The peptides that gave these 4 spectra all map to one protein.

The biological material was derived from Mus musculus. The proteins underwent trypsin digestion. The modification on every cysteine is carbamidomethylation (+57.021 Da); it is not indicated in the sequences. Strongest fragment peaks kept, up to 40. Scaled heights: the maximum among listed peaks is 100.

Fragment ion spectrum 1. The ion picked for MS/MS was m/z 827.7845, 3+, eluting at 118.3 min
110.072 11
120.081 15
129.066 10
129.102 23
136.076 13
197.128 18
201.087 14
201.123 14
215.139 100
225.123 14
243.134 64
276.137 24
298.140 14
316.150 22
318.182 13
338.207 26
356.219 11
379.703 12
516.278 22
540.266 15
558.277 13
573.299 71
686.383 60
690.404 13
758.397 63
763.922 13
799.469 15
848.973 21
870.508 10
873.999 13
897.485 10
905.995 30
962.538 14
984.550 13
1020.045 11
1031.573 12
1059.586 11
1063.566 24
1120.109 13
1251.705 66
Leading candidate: EILSDINGIM[Oxidation]KPGLNAILGPTGGGK [99%]
Peak annotations: 215.139 [a2] | 573.299 [y7] | 1251.705 [y14] | 243.134 [b2] | 686.383 [y8] | 905.995 [y19²⁺] | 338.207 [b3-H2O] | 1063.566 [y22²⁺] | 276.137 [M[Oxidation]K internal] | 129.102 [y1-H2O] | 316.150 [LSD internal] | 516.278 [y6] | 848.973 [y18²⁺] | 799.469 [y9] | 540.266 [b5-H2O] | 201.123 [LS internal] | 298.140 [LSD-H2O internal] | 225.123 [b2-H2O] | 962.538 [y20²⁺] | 558.277 [b5] | 984.550 [y11] | 763.922 [y16²⁺] | 690.404 [y15²⁺] | 873.999 [y19-CH4SO²⁺] | 1120.109 [y23²⁺] | 1031.573 [y22-CH4SO²⁺] | 1020.045 [y21²⁺] | 356.219 [b3] | 897.485 [y19-NH3²⁺] | 870.508 [y10]

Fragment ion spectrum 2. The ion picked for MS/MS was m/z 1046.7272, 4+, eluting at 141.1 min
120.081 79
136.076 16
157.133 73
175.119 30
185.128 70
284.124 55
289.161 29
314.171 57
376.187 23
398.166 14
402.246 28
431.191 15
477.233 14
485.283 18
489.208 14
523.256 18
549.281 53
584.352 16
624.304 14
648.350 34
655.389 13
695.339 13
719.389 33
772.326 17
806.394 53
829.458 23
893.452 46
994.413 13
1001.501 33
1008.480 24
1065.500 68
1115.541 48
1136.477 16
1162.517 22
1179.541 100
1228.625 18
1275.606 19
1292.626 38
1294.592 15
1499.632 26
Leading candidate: ALEYFASAGYHCEPYNNPADFFLDVINGDSSAVM[Oxidation]LNR [99%]
Peak annotations: 1179.541 [y11] | 120.081 [immonium F] | 157.133 [a2] | 185.128 [b2] | 1065.500 [y10] | 314.171 [b3] | 284.124 [PAD internal] | 549.281 [y4] | 1115.541 [y11-CH4SO] | 893.452 [y8] | 1292.626 [y12] | 648.350 [y5] | 1001.501 [y10-CH4SO] | 719.389 [y6] | 175.119 [y1] | 289.161 [y2] | 402.246 [y3] | 1499.632 [b13] | 1008.480 [y9] | 376.187 [FLD internal] | 1162.517 [y11-NH3] | 1275.606 [y12-NH3] | 523.256 [DFFL internal] | 485.283 [y4-CH4SO] | 1228.625 [y12-CH4SO] | 136.076 [immonium Y] | 584.352 [y5-CH4SO] | 431.191 [PADF internal] | 489.208 [PYNN internal] | 624.304 [b5] | 477.233 [b4] | 398.166 [NPAD internal] | 994.413 [b17²⁺] | 695.339 [b6] | 655.389 [y6-CH4SO]

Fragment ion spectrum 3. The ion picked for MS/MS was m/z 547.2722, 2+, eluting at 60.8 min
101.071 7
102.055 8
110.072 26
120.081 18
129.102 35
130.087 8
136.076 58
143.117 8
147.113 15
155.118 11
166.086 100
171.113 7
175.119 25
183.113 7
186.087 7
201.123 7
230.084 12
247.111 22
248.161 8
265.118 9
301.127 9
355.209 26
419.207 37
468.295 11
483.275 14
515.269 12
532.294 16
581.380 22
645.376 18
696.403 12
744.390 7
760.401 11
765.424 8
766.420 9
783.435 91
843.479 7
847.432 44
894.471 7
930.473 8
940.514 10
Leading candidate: VM[Oxidation]SDLLPM[Oxidation]R [99%]
Peak annotations: 783.435 [y7-CH4SO] | 847.432 [y7] | 419.207 [y3] | 355.209 [y3-CH4SO] | 175.119 [y1] | 581.380 [y5-CH4SO] | 247.111 [b2] | 645.376 [y5] | 532.294 [y4] | 515.269 [y4-NH3] | 696.403 [y6-CH4SO] | 760.401 [y6] | 468.295 [y4-CH4SO] | 930.473 [y8-CH4SO] | 183.113 [b2-CH4SO]

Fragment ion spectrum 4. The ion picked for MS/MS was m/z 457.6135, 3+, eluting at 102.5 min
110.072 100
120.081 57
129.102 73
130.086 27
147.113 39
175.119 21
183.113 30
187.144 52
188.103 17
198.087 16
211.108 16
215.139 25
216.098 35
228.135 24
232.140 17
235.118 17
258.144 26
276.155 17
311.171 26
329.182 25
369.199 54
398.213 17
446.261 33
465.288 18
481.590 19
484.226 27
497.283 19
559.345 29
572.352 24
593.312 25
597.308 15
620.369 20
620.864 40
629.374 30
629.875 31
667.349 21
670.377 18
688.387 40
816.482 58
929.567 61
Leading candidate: INTIIKELGLEK [99%]
Peak annotations: 129.102 [y1-H2O] | 929.567 [y8] | 816.482 [y7] | 187.144 [TI-CO internal] | 620.864 [y11-NH3²⁺] | 688.387 [y6] | 147.113 [y1] | 216.098 [NT internal] | 446.261 [y4] | 629.875 [y11²⁺ M+1] | 629.374 [y11²⁺] | 559.345 [y5] | 130.086 [y1-NH3] | 311.171 [b3-H2O] | 258.144 [y2-H2O] | 215.139 [TI internal] | 329.182 [b3] | 228.135 [b2] | 572.352 [y10²⁺] | 620.369 [y11-H2O²⁺] | 670.377 [y6-H2O] | 465.288 [y8²⁺] | 188.103 [NT-CO internal] | 276.155 [y2] | 211.108 [b2-NH3] | 198.087 [NT-H2O internal]
Probable co-eluting peptide: SRPGVPHPDIQFHFLPSQVIDHGR/6 at m/z 456.91, with 175.119 [y1] | 232.140 [y2] | 369.199 [y3] | 398.213 [b4] | 484.226 [y4] | 497.283 [b5] | 597.308 [y5]

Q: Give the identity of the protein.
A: Broad substrate specificity ATP-binding cassette transporter ABCG2 (Abcg2, Q7TMS5).

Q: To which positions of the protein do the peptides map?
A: EILSDINGIMKPGLNAILGPTGGGK (61-85), INTIIKELGLEK (160-171), ALEYFASAGYHCEPYNNPADFFLDVINGDSSAVMLNR (272-308), VMSDLLPMR (474-482).

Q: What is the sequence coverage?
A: 13%, that is 83 of 657 residues.